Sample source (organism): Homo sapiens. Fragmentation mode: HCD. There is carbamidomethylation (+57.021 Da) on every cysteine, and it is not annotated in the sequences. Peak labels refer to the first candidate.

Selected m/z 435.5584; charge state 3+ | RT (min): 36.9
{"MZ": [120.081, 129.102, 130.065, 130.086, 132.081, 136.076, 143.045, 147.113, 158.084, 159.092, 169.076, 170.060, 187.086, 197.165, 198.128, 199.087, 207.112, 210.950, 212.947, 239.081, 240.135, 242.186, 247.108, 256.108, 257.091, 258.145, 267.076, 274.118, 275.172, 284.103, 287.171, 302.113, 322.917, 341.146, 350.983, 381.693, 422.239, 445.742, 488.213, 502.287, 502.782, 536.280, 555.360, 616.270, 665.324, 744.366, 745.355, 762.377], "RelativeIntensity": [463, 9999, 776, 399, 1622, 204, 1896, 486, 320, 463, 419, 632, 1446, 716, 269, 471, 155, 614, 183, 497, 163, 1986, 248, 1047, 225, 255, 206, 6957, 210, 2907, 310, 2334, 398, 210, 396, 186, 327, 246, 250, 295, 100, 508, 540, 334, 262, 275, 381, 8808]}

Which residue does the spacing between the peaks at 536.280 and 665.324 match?
The peaks are 129.044 apart, matching glutamate (E) with residue mass 129.043.

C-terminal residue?
Residue: lysine (K).

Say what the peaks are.
120.08: imm(F), 129.10: y_1-18, 130.09: y_1-17, 147.11: y_1, 159.09: imm(W), 242.19: internal IK, 258.15: y_2-17, 274.12: a_2, 275.17: y_2, 284.10: b_2-18, 302.11: b_2, 341.15: internal PEN, 381.69: y_6(2+), 422.24: y_3, 445.74: y_7(2+), 488.21: internal PENF, 502.29: y_8(2+), 536.28: y_4, 616.27: internal PENFQ, 665.32: y_5, 744.37: y_6-18, 745.36: y_6-17, 762.38: y_6

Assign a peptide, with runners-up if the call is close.
DWIKPENFQK
Posterior probability: 0.99

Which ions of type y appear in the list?
y1, y2, y3, y4, y5, y6, y7 and y8.

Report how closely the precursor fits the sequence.
The calculated value is m/z 435.5593, and the resulting error is -2.1 ppm.

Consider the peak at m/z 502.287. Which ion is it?
At m/z 502.287: y_8(2+), corresponding to the last 8 residues (IKPENFQK), charge 2+.